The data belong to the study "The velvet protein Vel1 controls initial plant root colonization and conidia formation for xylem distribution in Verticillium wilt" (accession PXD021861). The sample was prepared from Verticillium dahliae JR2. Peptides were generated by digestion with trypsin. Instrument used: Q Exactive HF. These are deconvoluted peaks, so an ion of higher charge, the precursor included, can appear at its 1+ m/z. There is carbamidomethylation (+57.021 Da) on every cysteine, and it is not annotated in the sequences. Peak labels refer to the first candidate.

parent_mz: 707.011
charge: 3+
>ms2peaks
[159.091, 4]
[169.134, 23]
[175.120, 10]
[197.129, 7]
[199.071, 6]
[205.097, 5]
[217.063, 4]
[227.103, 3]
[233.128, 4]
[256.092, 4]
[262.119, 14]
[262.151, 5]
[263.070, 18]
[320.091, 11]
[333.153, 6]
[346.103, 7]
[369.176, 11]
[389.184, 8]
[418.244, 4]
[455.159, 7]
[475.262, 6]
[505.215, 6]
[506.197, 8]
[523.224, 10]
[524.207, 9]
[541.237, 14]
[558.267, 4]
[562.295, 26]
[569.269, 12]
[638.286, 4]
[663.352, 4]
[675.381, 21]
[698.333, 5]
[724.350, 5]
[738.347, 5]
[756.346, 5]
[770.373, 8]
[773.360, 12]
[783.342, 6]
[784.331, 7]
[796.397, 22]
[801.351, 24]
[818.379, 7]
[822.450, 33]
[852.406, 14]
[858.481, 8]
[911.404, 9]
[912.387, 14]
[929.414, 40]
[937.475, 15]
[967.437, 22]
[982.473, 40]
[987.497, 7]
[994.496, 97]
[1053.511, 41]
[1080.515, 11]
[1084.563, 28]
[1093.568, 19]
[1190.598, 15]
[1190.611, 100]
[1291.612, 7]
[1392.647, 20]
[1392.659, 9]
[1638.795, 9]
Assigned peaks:
- 175.120: y1
- 262.151: y2
- 475.262: y4
- 562.295: y5
- 675.381: y6
- 822.450: y7
- 937.475: y8
- 994.496: y9
- 1093.568: y10
- 1190.611: y11
- 541.237: b5
- 638.286: b6
- 801.351: b7
- 929.414: b8
- 523.224: b5-H2O
- 524.207: b5-NH3
- 262.119: b5-H2O^2+
- 783.342: b7-H2O
- 784.331: b7-NH3
- 911.404: b8-H2O
- 912.387: b8-NH3
- 770.373: b14-H2O^2+
- 773.360: a7
- 169.134: int PV-CO
- 197.129: int PV
- 369.176: int PVGD
- 389.184: int PYQ
ID: QTHSSPYQPVGDFLSNVSR (99%)
Mods: none | Calculated mass: 2118.0130 Da | Share of listed intensity explained: 58% | Backbone bonds with an ion: 13 of 18 | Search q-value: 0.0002